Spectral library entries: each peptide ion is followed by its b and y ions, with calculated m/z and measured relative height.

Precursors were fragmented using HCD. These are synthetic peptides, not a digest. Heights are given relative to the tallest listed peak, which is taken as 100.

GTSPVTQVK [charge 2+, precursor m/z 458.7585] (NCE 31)
758.441, int 26 <y7>
671.409, int 64 <y6>
574.356, int 45 <y5>
475.287, int 63 <y4>
379.724, int 16 <y7^2>
374.240, int 12 <y3>
336.208, int 100 <y6^2>
246.181, int 19 <y2>
159.076, int 21 <b2>
147.113, int 35 <y1>

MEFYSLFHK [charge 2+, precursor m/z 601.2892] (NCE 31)
1070.531, int 28 <y8>
941.488, int 95 <y7>
794.420, int 54 <y6>
631.356, int 55 <y5>
544.324, int 12 <y4>
535.769, int 5 <y8^2>
471.248, int 10 <y7^2>
431.240, int 21 <y3>
408.159, int 19 <b3>
397.713, int 3 <y6^2>
284.172, int 40 <y2>
261.090, int 100 <b2>
147.113, int 8 <y1>

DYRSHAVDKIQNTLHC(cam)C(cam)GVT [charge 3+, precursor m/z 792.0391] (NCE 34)
1189.509, int 4 <y10>
1185.601, int 7 <b10>
1078.492, int 12 <b18^2>
1072.517, int 17 <b9>
1061.450, int 10 <y9>
970.459, int 8 <y17^2>
969.966, int 11 <b16^2>
944.422, int 78 <b8>
889.950, int 39 <b15^2>
829.395, int 66 <b7>
821.421, int 32 <b14^2>
764.879, int 15 <b13^2>
733.276, int 23 <y6>
730.327, int 50 <b6>
714.355, int 22 <b12^2>
659.290, int 40 <b5>
657.333, int 28 <b11^2>
596.217, int 9 <y5>
593.304, int 89 <b10^2>
536.762, int 81 <b9^2>
522.231, int 10 <b4>
472.715, int 82 <b8^2>
436.186, int 6 <y4>
435.199, int 19 <b3>
415.201, int 39 <b7^2>
365.667, int 75 <b6^2>
330.148, int 62 <b5^2>
279.098, int 5 <b2>
219.134, int 11 <y2>
120.066, int 39 <y1>
110.071, int 100 <H immonium>

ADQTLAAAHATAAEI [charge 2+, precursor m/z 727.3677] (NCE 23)
1322.634, int 25 <b14>
1193.591, int 86 <b13>
1139.605, int 19 <y12>
1122.554, int 46 <b12>
1051.517, int 45 <b11>
1038.558, int 27 <y11>
950.469, int 12 <b10>
925.474, int 86 <y10>
879.432, int 9 <b9>
854.437, int 38 <y9>
783.400, int 22 <y8>
742.373, int 7 <b8>
712.362, int 13 <y7>
671.336, int 11 <b7>
661.820, int 100 <b14^2>
634.336, int 7 <y13^2>
600.299, int 27 <b6>
597.299, int 72 <b13^2>
575.304, int 3 <y6>
561.781, int 38 <b12^2>
529.262, int 43 <b5>
526.262, int 15 <b11^2>
504.266, int 5 <y5>
440.220, int 2 <b9^2>
416.178, int 27 <b4>
403.219, int 15 <y4>
332.182, int 31 <y3>
315.130, int 22 <b3>
261.145, int 47 <y2>
187.071, int 5 <b2>
132.102, int 15 <y1>

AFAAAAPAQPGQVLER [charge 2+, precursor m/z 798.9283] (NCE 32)
1378.744, int 2 <y14>
1307.707, int 3 <y13>
1236.670, int 11 <y12>
1165.632, int 20 <y11>
1094.595, int 100 <y10>
997.543, int 5 <y9>
926.505, int 5 <y8>
798.447, int 38 <y7>
701.394, int 1 <y6>
583.320, int 2 <y11^2>
547.801, int 5 <y10^2>
516.314, int 2 <y4>
503.261, int 5 <b6>
432.224, int 17 <b5>
417.246, int 2 <y3>
361.187, int 14 <b4>
290.150, int 20 <b3>
219.113, int 10 <b2>
175.119, int 3 <y1>

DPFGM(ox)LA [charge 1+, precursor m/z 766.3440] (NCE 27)
677.296, int 100 <b6>
651.317, int 11 <y6>
564.212, int 79 <b5>
554.264, int 12 <y5>
417.177, int 17 <b4>
407.196, int 14 <y4>
360.155, int 17 <b3>
350.174, int 15 <y3>
213.087, int 4 <b2>
203.139, int 3 <y2>

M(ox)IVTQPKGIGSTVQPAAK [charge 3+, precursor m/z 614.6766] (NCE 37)
1253.721, int 21 <y13>
1156.668, int 7 <y12>
1028.573, int 34 <y11>
971.552, int 8 <y10>
858.468, int 37 <y9>
801.446, int 3 <y8>
791.452, int 9 <y16^2>
741.917, int 6 <y15^2>
714.414, int 7 <y7>
627.364, int 32 <y13^2>
615.332, int 1 <b12^2>
613.367, int 9 <y6>
578.838, int 8 <y12^2>
514.298, int 11 <y5>
386.240, int 100 <y4>
360.195, int 23 <b3>
289.187, int 8 <y3>
261.127, int 29 <b2>
218.150, int 24 <y2>
147.113, int 14 <y1>

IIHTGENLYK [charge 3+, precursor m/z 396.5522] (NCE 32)
961.474, int 3 <y8>
824.415, int 83 <y7>
765.389, int 32 <b7>
723.367, int 27 <y6>
666.346, int 3 <y5>
651.346, int 16 <b6>
537.783, int 7 <y9^2>
537.303, int 22 <y4>
522.303, int 7 <b5>
481.241, int 50 <y8^2>
465.282, int 8 <b4>
423.260, int 25 <y3>
364.234, int 39 <b3>
310.176, int 100 <y2>
212.134, int 3 <y3^2>
147.113, int 75 <y1>

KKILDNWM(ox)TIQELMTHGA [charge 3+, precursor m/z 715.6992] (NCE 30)
1146.598, int 11 <b9>
1100.541, int 16 <y10>
1045.550, int 14 <b8>
999.493, int 19 <y9>
898.515, int 12 <b7>
886.409, int 53 <y8>
815.437, int 8 <b13^2>
758.895, int 11 <b12^2>
758.350, int 34 <y7>
712.435, int 5 <b6>
694.374, int 21 <b11^2>
630.344, int 15 <b10^2>
629.308, int 32 <y6>
573.802, int 33 <b9^2>
523.279, int 16 <b8^2>
516.224, int 29 <y5>
500.250, int 5 <y9^2>
483.365, int 12 <b4>
449.761, int 7 <b7^2>
385.183, int 22 <y4>
370.281, int 10 <b3>
284.135, int 29 <y3>
257.197, int 7 <b2>
242.186, int 8 <b4^2>
147.076, int 5 <y2>
129.102, int 100 <b2^2>

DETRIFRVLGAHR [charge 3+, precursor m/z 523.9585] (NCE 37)
762.378, int 5 <b6>
698.378, int 35 <b12^2>
652.389, int 20 <y6>
629.849, int 23 <b11^2>
615.310, int 7 <b5>
594.330, int 7 <b10^2>
553.320, int 30 <y5>
534.825, int 26 <y9^2>
509.277, int 8 <b8^2>
502.226, int 9 <b4>
478.283, int 18 <y8^2>
459.743, int 19 <b7^2>
440.236, int 47 <y4>
404.749, int 5 <y7^2>
383.215, int 4 <y3>
312.178, int 4 <y2>
245.077, int 15 <b2>
220.622, int 2 <y4^2>
175.119, int 100 <y1>

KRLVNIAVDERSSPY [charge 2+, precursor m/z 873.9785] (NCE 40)
1462.754, int 10 <y13>
1349.670, int 7 <y12>
1250.601, int 13 <y11>
1138.658, int 4 <b10>
1136.558, int 6 <y10>
1023.474, int 12 <y9>
1009.615, int 41 <b9>
952.437, int 4 <y8>
894.588, int 6 <b8>
853.369, int 4 <y7>
809.931, int 3 <y14^2>
795.520, int 8 <b7>
783.442, int 3 <b14^2>
738.342, int 62 <y6>
724.483, int 4 <b6>
691.399, int 1 <b12^2>
647.883, int 7 <b11^2>
611.399, int 8 <b5>
609.299, int 12 <y5>
505.311, int 3 <b9^2>
497.356, int 2 <b4>
398.287, int 2 <b3>
366.166, int 9 <y3>
285.203, int 14 <b2>
279.134, int 100 <y2>
182.081, int 4 <y1>